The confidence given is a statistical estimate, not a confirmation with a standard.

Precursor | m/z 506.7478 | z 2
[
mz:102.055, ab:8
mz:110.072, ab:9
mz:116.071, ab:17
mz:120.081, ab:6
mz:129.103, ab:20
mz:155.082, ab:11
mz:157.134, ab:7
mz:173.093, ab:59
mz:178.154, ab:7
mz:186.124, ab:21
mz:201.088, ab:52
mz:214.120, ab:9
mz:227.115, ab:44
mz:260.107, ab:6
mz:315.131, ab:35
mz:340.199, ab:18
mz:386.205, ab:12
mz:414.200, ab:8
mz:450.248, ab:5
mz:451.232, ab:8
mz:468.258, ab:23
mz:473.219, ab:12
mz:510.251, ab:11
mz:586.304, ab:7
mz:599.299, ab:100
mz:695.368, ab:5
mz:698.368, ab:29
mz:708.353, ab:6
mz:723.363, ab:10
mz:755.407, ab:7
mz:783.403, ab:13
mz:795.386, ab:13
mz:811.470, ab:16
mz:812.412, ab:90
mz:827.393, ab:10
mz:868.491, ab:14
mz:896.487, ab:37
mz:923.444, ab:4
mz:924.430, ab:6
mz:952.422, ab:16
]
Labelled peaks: 227.115 y2 +HA, 340.199 y3 +I, 468.258 y4 +Q, 599.299 y5 +M, 698.368 y6 +V, 812.412 y7 +N, 201.088 b2 +AE, 315.131 b3 +N, 414.200 b4 +V, 923.444 b8, 450.248 y4-H2O, 451.232 y4-NH3, 795.386 y7-NH3, 924.430 y8-NH3, 173.093 a2, 386.205 a4, 186.124 internal NV-CO, 214.120 internal NV, 260.107 internal MQ, 473.219 internal NVMQ, 510.251 internal MQIH, 102.055 immonium E, 110.072 immonium H
Plausible peptides:
1) AENVMQIHA | 99%
Mods: none
Formula: C42H69N13O14S
Calculated monoisotopic mass: 1011.4808 Da
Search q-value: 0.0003
Taxon: Homo sapiens
Precursor neutral mass: 1011.481 Da

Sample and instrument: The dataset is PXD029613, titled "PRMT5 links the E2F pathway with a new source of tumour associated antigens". Sample species: Homo sapiens. Sample details: strain: HCT116; material: colon cancer cells. Note that the peptides were measured with no protease digestion. The mass spectrometer was Orbitrap Fusion Lumos.